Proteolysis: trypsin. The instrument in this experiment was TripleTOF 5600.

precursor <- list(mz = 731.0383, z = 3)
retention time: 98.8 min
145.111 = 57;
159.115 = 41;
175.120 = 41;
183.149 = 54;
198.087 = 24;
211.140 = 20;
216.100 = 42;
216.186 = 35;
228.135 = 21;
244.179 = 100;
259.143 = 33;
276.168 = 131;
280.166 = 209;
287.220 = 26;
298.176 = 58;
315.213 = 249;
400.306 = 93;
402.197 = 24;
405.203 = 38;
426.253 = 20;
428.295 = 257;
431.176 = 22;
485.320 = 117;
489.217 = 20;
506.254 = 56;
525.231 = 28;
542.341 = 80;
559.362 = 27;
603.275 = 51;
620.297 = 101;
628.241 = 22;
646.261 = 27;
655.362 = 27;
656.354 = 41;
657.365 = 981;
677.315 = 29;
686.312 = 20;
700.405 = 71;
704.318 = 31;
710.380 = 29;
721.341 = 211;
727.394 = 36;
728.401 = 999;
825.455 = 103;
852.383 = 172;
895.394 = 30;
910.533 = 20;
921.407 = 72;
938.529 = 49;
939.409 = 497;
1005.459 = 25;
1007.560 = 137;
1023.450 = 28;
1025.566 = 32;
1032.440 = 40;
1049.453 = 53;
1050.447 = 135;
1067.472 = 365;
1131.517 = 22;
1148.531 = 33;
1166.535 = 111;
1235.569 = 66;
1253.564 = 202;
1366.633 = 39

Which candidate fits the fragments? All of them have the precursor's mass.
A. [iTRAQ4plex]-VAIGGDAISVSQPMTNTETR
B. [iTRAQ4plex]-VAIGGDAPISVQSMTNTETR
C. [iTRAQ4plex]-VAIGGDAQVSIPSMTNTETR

B: [iTRAQ4plex]-VAIGGDAPISVQSMTNTETR. For the b and y ions, the match counts are 14 for A, 21 for B and 15 for C.

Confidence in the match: almost certain
Assigned peaks:
* 175.120 = y1
* 216.186 = a1
* 228.135 = internal VQ
* 244.179 = b1
* 259.143 = y2-NH3
* 276.168 = y2
* 280.166 = internal PIS-H2O
* 287.220 = a2
* 298.176 = internal PIS
* 315.213 = b2
* 400.306 = a3
* 402.197 = internal SVQS
* 405.203 = y3
* 428.295 = b3
* 485.320 = b4
* 506.254 = y4
* 525.231 = y9-H2O 2+
* 542.341 = b5
* 603.275 = y5-NH3
* 620.297 = y5
* 657.365 = b6
* 700.405 = a7
* 704.318 = y6-NH3
* 710.380 = b7-H2O
* 721.341 = y6
* 728.401 = b7
* 825.455 = b8
* 852.383 = y7
* 921.407 = y8-H2O
* 938.529 = b9
* 939.409 = y8
* 1007.560 = b10-H2O
* 1025.566 = b10
* 1049.453 = y9-H2O
* 1050.447 = y9-NH3
* 1067.472 = y9
* 1148.531 = y10-H2O
* 1166.535 = y10
* 1235.569 = y11-H2O
* 1253.564 = y11
* 1366.633 = y12